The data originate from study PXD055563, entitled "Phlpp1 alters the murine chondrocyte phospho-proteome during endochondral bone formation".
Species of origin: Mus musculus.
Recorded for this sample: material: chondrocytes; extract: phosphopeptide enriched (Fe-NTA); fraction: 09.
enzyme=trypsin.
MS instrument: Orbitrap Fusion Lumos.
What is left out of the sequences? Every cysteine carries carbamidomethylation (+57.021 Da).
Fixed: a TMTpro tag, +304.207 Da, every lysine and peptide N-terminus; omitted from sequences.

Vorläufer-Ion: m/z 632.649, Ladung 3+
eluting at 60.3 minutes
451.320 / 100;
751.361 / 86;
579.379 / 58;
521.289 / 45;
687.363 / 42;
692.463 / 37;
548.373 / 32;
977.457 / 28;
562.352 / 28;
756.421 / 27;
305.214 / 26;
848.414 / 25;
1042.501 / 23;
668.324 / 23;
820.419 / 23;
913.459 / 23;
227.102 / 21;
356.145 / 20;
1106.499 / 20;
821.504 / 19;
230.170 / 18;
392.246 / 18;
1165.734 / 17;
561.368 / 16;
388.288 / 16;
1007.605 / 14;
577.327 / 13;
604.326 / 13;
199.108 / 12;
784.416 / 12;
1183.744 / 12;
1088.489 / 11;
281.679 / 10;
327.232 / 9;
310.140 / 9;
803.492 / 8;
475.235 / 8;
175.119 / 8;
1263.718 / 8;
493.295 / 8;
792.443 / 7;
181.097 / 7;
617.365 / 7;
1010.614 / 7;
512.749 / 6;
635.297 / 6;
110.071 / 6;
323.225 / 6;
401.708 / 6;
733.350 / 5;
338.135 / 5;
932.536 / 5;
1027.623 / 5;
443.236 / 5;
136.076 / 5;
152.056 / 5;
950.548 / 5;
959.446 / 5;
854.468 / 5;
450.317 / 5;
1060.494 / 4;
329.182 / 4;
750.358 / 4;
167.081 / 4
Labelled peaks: [(451.320, "y1 +K"), (579.379, "y2 +Q"), (692.463, "y3 +L"), (821.504, "y4 +E"), (950.548, "y5 +E"), (392.246, "b1 +S"), (521.289, "b2 +E"), (668.324, "b3 +M[Oxidation]"), (561.368, "y2-H2O"), (562.352, "y2-NH3"), (281.679, "y2-NH3²⁺"), (803.492, "y4-H2O"), (932.536, "y5-H2O"), (604.326, "b3-CH4SO"), (751.361, "b4-H3PO4"), (848.414, "b5-H3PO4"), (977.457, "b6-H3PO4"), (1106.499, "b7-H3PO4"), (493.295, "a2"), (199.108, "internal-PE-CO"), (227.102, "internal-PE"), (338.135, "internal-PEE-H2O"), (356.145, "internal-PEE"), (305.214, "cleaved tag")]
Peptide call: SEM[Oxidation]T[Phospho]PEELQK, probability 0.99
PTMs: oxidation on M3 and phosphorylation on T4
Formula: C65[13C]14H133N14[15N]4O30PS
Monoisotopic mass: 1894.9244 Da
Bonds covered: 8 of 9
Taxon: Mus musculus
Precursor neutral mass: 1894.925 Da
Order not shown by the fragments: T4-P5